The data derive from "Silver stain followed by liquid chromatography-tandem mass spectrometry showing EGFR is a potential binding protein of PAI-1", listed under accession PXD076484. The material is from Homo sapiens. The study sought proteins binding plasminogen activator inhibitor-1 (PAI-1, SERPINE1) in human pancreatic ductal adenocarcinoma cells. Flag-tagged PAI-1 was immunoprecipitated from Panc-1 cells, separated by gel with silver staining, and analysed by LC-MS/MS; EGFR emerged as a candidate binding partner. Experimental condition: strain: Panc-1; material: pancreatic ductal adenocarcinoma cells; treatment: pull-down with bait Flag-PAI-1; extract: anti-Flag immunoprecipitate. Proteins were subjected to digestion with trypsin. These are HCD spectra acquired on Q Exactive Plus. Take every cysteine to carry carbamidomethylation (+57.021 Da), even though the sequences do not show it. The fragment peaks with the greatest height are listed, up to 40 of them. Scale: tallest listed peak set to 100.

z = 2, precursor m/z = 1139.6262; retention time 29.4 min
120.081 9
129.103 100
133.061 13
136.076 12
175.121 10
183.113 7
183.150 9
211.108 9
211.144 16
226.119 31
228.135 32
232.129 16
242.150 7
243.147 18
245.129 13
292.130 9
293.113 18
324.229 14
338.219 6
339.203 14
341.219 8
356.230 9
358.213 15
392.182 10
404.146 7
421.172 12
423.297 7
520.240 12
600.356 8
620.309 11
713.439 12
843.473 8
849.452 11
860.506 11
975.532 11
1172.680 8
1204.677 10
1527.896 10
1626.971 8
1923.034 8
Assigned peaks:
m/z 133.061: y1 +N
m/z 232.129: y2 +V
m/z 1923.034: y16
m/z 228.135: b2 +LN
m/z 356.230: b3 +K
m/z 600.356: b5 +PF
m/z 713.439: b6 +L
m/z 860.506: b7 +F
m/z 975.532: b8 +D
m/z 1204.677: b10 +TK
m/z 1527.896: b13 +PLI
m/z 1626.971: b14 +V
m/z 211.108: b2-NH3
m/z 338.219: b3-H2O
m/z 339.203: b3-NH3
m/z 843.473: b7-NH3
m/z 324.229: int(PLI)
m/z 341.219: int(IVQ)
m/z 358.213: int(PFL)
m/z 392.182: int(YEV)
m/z 421.172: int(QYE)
m/z 423.297: int(PLIV)
m/z 520.240: int(VQYE)
m/z 620.309: int(PFLFD)
m/z 120.081: immonium F
m/z 136.076: immonium Y
Best candidate: LNKPFLFDTKPLIVQYEVN 99%
Modifications: none; Backbone bonds with an ion: 11 of 18; Precursor neutral mass: 2277.238 Da; Specificity: one end was not made by the enzyme